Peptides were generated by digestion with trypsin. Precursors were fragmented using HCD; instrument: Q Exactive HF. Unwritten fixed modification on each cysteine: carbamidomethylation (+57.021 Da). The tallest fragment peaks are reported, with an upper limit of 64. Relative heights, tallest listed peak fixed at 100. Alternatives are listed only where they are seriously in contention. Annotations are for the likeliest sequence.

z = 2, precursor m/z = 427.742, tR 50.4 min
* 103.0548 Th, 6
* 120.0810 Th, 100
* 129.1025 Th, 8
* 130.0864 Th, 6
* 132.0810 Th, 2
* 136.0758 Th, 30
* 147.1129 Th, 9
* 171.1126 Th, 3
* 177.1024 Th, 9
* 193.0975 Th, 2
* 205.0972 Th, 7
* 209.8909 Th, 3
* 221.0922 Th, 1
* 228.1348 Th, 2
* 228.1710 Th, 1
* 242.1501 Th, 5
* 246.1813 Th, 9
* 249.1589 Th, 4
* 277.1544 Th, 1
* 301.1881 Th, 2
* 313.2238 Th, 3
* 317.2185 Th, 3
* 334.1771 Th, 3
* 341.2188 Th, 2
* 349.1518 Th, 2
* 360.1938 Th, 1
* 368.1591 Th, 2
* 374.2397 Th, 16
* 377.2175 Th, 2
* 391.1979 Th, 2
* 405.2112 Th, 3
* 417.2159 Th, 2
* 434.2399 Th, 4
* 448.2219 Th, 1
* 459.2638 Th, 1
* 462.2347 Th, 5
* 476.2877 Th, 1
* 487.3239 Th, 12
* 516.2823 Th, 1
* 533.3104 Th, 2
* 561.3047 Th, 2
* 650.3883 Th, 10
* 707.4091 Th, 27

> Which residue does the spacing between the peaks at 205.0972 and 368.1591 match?
Between the peaks lies a gap of 163.0619, matching tyrosine (Y), for which the residue mass is 163.0633.

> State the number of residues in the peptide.
The peptide is 7 residues long.

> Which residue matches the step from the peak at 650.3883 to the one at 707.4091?
Spacing 57.0208 -> glycine (G), residue mass 57.0215.

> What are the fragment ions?
147.1129 -> y1 +K, 374.2397 -> y3 +NL, 487.3239 -> y4 +I, 650.3883 -> y5 +Y, 707.4091 -> y6 +G, 205.0972 -> b2 +FG, 368.1591 -> b3 +Y, 129.1025 -> y1-H2O, 130.0864 -> y1-NH3, 177.1024 -> a2, 193.0975 -> int(GY-CO), 221.0922 -> int(GY), 228.1348 -> int(IN), 249.1589 -> int(YI-CO), 277.1544 -> int(YI), 334.1771 -> int(GYI), 341.2188 -> int(INL), 391.1979 -> int(YIN), 448.2219 -> int(GYIN), 120.0810 -> immonium F, 136.0758 -> immonium Y

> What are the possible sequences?
FGYINLK
ID confidence: almost certain, 98%
Other possibilities: none in contention